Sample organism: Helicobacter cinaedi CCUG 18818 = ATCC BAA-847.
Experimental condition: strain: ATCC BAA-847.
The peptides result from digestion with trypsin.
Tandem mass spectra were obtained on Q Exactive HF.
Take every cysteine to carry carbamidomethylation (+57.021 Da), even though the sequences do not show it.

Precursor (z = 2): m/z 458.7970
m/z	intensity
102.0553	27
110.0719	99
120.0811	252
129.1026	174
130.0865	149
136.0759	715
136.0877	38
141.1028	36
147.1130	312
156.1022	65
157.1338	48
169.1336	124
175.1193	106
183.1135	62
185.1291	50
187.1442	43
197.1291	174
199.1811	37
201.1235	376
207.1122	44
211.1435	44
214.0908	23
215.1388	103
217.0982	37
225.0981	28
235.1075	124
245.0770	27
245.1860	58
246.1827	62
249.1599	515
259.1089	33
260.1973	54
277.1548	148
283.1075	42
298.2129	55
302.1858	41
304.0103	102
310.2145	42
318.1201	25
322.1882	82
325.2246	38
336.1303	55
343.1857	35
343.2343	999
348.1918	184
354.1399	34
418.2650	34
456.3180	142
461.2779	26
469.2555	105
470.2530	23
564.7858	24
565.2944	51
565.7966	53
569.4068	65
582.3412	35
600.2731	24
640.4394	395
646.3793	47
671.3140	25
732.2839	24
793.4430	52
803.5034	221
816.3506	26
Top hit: IYALLPVK [firm, 99%]
Chemical formula: C46H77N9O10 | Precursor error: +0.1 ppm | Matched intensity: 67% | Organism: Helicobacter cinaedi | Observed mass: 915.579 Da | Order not shown by the fragments: none
Assignments: 129.1026 is y1-H2O; 130.0865 is y1-NH3; 136.0759 is imm. Y; 147.1130 is y1; 157.1338 is internal AL-CO; 169.1336 is internal PV-CO; 185.1291 is internal AL; 197.1291 is internal PV; 207.1122 is internal YA-CO; 211.1435 is internal LP; 235.1075 is internal YA; 246.1827 is y2; 249.1599 is a2; 277.1548 is b2; 298.2129 is internal ALL; 310.2145 is internal LPV; 325.2246 is y3-H2O; 343.2343 is y3; 348.1918 is b3; 456.3180 is y4; 461.2779 is b4; 569.4068 is y5; 640.4394 is y6; 803.5034 is y7